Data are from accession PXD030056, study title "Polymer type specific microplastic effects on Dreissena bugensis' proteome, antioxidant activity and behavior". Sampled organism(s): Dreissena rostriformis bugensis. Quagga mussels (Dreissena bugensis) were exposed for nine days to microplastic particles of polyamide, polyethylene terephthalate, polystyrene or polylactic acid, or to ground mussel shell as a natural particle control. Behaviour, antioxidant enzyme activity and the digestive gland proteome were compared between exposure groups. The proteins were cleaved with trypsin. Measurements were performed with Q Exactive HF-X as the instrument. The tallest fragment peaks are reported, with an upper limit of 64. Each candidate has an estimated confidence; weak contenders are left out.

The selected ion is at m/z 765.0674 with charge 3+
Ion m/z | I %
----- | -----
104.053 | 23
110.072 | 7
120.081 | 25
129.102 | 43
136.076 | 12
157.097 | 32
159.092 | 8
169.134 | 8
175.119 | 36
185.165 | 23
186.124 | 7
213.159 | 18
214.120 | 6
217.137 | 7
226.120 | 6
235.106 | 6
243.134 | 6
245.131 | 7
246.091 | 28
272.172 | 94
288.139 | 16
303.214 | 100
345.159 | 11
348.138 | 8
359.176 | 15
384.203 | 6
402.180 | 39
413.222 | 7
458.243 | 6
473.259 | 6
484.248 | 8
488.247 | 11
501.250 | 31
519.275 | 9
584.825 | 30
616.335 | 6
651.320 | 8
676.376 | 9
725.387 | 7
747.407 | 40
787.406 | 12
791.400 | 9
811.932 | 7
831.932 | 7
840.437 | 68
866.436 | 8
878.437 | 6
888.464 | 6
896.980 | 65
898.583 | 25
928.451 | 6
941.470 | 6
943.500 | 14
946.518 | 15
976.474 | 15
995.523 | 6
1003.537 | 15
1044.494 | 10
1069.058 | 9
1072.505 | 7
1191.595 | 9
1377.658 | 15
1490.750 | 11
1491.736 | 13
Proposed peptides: {"(+43.01)-IMNVIGEPIDERGPIPTDKR": "high, 85%", "something unlisted": "very low, 15%"}
Mods: carbamylation on the N-terminus | Calculated mass: 2292.1896 Da | Share of listed intensity explained: 60% | Cleavages seen: 11 of 19 | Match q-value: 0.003 | Measured neutral mass: 2292.180 Da | Order not fixed by the main ion series: P8-D10, E11-I15, P16-D18
Explained peaks:
104.053  immonium M
129.102  a1
157.097  b1
175.119  y1
185.165  int(VI-CO)
186.124  int(NV-CO)
213.159  int(VI)
214.120  int(NV)
246.091  int(MN)
288.139  b2
303.214  y2
345.159  int(MNV)
402.180  b3
458.243  int(MNVI)
501.250  b4
584.825  y10++
616.335  y5
747.407  y13++
811.932  y14++
831.932  y15-NH3++
840.437  y15++
888.464  y16-NH3++
896.980  y16++
946.518  y17++
1003.537  y18++
1069.058  y19++